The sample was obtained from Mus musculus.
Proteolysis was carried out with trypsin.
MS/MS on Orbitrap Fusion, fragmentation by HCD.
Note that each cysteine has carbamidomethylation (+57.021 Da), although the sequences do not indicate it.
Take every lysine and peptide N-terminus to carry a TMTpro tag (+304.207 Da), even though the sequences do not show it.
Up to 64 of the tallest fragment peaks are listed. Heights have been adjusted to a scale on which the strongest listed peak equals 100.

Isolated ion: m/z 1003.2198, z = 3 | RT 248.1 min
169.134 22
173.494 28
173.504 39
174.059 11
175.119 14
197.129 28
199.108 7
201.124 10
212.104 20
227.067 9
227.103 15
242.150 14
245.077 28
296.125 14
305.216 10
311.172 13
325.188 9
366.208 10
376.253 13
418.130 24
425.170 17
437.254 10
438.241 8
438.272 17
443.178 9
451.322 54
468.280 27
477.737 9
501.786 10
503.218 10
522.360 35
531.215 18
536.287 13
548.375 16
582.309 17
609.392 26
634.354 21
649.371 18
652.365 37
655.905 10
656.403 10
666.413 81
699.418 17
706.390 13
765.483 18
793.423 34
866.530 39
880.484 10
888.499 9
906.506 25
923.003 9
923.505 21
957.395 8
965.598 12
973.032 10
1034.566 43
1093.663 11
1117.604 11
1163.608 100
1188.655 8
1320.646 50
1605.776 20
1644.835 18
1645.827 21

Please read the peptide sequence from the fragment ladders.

The precursor has m/z 1003.2198 and charge 3+, which gives a neutral mass of 3006.638 Da.

Series: y; read from: C-terminus; start: water plus a proton (19.018):
y1 451.322: +432.304 = K(+304.21)
y2 522.360: +71.038 = A
y3 609.392: +87.032 = S
y4 666.413: +57.021 = G
y5 765.483: +99.070 = V
y6 866.530: +101.047 = T
y7 965.598: +99.068 = V
y8 1093.663: +128.065 = Q
Subtract the last y ion from the whole peptide (MH+): 1913.98 = a stretch that the mass alone does not identify

b fragments, read from the N-terminus, starting with one proton (1.007):
b1 376.253: +375.246 = A with the terminal +304.21
b2 536.287: +160.034 = C(+57.02)
b3 649.371: +113.084 = L/I
b4 706.390: +57.019 = G
b5 793.423: +87.033 = S
b6 906.506: +113.083 = L/I
b7 1034.566: +128.060 = Q
b8 1163.608: +129.042 = E
b? 1605.776: +442.168 = a stretch that the mass alone does not identify

b 1605.776 plus y 1093.663 differs from the neutral mass plus two protons by 309.21 = a stretch that the mass alone does not identify

These singly charged ions give only part of the sequence: ACLGSLQE[442.168][309.21]QVTVGSAK. Any L could be I.

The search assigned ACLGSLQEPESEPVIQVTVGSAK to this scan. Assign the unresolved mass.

442.168: PESE, 442.170 by calculation
309.21: PVI, 309.205 by calculation
Whole peptide: calculated 3006.619 Da, measured 3006.638.

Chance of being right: 0.99
Identified fragments: PV-CO internal (169.134); PV internal (197.129); EP-CO internal (199.108); SL internal (201.124); EP internal (227.103); LQ internal (242.150); whole tag (305.216); b1 (376.253); PVIQ internal (438.272); EPES internal (443.178); y1 (451.322); y2 (522.360); b2 (536.287); y3 (609.392); b3 (649.371); y4 (666.413); b4 (706.390); y5 (765.483); b5 (793.423); y6 (866.530); b6-H2O (888.499); b6 (906.506); y7 (965.598); b7 (1034.566); y8 (1093.663); b8 (1163.608); b12 (1605.776)